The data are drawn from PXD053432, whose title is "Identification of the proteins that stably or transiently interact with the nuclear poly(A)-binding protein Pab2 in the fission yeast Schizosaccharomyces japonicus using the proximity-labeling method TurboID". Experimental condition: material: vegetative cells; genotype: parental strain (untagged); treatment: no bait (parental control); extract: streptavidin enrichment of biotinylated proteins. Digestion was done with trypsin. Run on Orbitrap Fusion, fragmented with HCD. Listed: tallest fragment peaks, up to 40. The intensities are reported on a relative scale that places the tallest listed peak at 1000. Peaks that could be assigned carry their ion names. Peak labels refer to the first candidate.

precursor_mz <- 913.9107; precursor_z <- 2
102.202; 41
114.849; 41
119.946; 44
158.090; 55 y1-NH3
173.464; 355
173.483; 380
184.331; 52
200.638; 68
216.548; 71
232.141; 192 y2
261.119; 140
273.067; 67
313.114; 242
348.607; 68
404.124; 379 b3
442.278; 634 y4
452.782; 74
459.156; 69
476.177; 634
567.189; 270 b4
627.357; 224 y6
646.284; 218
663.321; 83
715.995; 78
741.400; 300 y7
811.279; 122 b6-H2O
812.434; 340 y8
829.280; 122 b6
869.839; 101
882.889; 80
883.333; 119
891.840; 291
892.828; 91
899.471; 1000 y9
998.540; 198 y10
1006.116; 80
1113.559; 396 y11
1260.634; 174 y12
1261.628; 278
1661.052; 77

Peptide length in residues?
16 residues in total.

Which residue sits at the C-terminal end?
It is arginine (R).

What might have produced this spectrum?
(ac)-SNC(cam)YFDVSANGQPLGR
Confidence: firm

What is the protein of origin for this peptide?
Peptidyl-prolyl cis-trans isomerase (ppi1, B6JYP9), residues 2 to 17.

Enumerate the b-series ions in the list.
b3, b4 and b6.